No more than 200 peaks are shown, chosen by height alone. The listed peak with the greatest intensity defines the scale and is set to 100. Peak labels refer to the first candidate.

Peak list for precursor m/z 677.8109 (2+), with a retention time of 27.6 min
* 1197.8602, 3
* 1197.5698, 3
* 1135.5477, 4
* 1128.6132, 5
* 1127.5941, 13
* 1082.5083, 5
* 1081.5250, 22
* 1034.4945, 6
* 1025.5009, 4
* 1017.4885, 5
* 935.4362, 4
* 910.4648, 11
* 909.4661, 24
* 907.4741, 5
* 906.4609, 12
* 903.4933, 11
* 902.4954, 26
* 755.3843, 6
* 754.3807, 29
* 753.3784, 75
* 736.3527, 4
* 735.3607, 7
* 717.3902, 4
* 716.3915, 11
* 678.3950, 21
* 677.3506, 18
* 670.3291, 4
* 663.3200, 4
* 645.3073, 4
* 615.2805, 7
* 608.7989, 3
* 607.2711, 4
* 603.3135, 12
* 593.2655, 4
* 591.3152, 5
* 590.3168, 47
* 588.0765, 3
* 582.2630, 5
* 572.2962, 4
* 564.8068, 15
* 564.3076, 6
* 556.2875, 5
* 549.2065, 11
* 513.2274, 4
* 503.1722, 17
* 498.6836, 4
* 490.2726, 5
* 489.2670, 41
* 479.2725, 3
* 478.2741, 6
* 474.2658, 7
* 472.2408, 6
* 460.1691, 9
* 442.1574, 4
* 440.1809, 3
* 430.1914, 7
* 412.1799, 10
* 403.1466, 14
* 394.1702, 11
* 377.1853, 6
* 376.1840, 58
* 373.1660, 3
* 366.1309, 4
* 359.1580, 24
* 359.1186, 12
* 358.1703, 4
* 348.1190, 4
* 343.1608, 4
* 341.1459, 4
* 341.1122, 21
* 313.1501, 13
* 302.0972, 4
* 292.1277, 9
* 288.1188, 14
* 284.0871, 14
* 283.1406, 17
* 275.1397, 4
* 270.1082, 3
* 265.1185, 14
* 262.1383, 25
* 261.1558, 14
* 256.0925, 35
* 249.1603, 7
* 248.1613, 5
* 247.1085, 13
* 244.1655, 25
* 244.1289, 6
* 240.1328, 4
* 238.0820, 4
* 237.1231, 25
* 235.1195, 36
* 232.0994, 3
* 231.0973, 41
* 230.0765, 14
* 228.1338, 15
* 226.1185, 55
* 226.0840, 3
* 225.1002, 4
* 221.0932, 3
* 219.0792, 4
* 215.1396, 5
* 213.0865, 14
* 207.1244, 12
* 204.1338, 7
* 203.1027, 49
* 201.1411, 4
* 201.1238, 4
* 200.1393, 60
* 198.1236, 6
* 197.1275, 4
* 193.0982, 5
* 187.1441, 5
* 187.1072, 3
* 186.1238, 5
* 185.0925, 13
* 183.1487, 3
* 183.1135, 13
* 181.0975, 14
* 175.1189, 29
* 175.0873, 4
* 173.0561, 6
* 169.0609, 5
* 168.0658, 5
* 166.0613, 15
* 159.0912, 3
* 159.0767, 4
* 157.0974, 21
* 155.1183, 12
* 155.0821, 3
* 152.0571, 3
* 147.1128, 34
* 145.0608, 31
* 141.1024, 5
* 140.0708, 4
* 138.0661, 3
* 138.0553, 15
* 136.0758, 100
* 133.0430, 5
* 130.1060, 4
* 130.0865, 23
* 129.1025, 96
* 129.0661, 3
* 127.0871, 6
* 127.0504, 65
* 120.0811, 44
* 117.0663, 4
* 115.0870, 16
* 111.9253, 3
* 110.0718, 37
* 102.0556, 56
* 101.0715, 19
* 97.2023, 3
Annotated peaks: 147.1128 y1 +K, 262.1383 y2 +D, 376.1840 y3 +N, 489.2670 y4 +L, 590.3168 y5 +T, 753.3784 y6 +Y, 909.4661 y8 +GV, 1081.5250 y10 +GD, 145.0608 b1 +(+43.01)-T, 503.1722 b5, 129.1025 y1-H2O, 130.0865 y1-NH3, 244.1289 y2-H2O, 358.1703 y3-H2O, 359.1580 y3-NH3, 472.2408 y4-NH3, 572.2962 y5-H2O, 735.3607 y6-H2O, 736.3527 y6-NH3, 256.0925 b2-H2O, 117.0663 a1, 230.0765 int. GDG, 284.0871 int. EGD-H2O, 302.0972 int. EGD, 343.1608 int. LND, 359.1186 int. EGDG, 102.0556 immonium E, 136.0758 immonium Y, 130.1060 y1-H2O isotope, 377.1853 y3 isotope, 490.2726 y4 isotope, 591.3152 y5 isotope, 754.3807 y6 isotope, 755.3843 y6 2nd isotope, 910.4648 y8 isotope
Likeliest peptide: (+43.01)-TEGDGVYTLNDK
How sure: high
Precursor mass error: +1.8 ppm; Share of listed intensity explained: 40%

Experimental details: The material is from Homo sapiens. enzyme=trypsin. Fragmentation | HCD.